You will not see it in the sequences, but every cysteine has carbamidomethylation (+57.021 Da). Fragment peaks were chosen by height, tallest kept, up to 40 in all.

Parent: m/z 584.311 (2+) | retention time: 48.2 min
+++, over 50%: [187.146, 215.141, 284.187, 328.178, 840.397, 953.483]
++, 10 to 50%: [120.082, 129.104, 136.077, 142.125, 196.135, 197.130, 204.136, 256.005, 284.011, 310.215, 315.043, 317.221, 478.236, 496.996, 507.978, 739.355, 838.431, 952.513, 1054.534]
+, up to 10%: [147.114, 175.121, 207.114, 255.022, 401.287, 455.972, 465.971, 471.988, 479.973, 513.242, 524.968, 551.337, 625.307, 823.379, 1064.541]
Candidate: ITITN[Deamidated]FCLGK
Match confidence: secure
Not ruled out: -
Mods: deamidation on N5
Share of listed intensity explained: 54%
Cleavages seen: 7 of 9
From protein: Serine/threonine-protein kinase 40 (STK40, Q8N2I9)
Neutral mass: 1166.607 Da
Peak labels:
mz,ion
147.114,y1
204.136,y2
317.221,y3
739.355,y6
840.397,y7
953.483,y8
1054.534,y9
215.141,b2
129.104,y1-H2O
823.379,y7-NH3
197.130,b2-H2O
310.215,b3-H2O
187.146,a2
120.082,immonium F

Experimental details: The specimen is from Homo sapiens. Protein cleavage by trypsin. Fragmented by HCD.